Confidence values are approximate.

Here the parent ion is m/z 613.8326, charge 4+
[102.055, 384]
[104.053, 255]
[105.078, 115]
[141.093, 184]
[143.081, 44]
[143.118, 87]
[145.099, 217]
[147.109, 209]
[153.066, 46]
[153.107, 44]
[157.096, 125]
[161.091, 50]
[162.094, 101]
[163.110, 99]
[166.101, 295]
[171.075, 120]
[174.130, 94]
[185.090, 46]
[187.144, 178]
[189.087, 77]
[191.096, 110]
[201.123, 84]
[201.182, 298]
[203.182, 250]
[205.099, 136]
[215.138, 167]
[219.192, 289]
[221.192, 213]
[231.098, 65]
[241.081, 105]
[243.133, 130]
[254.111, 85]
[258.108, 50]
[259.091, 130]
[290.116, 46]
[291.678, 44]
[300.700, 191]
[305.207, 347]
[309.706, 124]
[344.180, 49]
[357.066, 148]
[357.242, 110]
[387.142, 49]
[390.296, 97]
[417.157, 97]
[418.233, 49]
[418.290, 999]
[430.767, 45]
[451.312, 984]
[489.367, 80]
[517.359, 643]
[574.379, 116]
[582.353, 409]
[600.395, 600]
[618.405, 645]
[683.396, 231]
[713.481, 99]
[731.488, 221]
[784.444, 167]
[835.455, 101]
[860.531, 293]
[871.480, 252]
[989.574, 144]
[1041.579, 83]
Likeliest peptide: [+304.2054]-LVTLEETSSM[+15.9949]GISTTMK[+304.2054]
Match probability: 50%
Could also be: [+304.2054]-LVTLEESSTM[+15.9949]GISTTMK[+304.2054] (45%)
Peak assignments, assuming the first: 418.290 = b1 | 451.312 = y1 | 618.405 = b3 | 517.359 = b2 | 600.395 = b3-H2O | 582.353 = y2 | 102.055 = imm(E) | 305.207 = cleaved tag | 860.531 = b5 | 104.053 = imm(M) | 871.480 = y5 | 683.396 = y3 | 731.488 = b4 | 187.144 = TL-CO internal | 784.444 = y4 | 215.138 = TL internal | 989.574 = b6 | 243.133 = LE internal | 259.091 = EE internal | 171.075 = TS-H2O internal | 241.081 = EE-H2O internal | 713.481 = b4-H2O | 390.296 = a1 | 201.123 = VT internal | 1041.579 = y7 | 489.367 = a2 | 189.087 = TS internal | 161.091 = TS-CO internal | 344.180 = TLE internal | 291.678 = y2++

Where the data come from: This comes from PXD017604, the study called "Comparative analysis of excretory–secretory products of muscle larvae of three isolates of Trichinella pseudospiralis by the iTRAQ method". In terms of species, the sample is from Trichinella pseudospiralis. The sample: material: excretory-secretory products of muscle larvae; time: muscle larva stage; isolates mixed: USA, Australia, Russia (2 channels each). Digestion of the proteins employed trypsin. The peptides were measured on Q Exactive.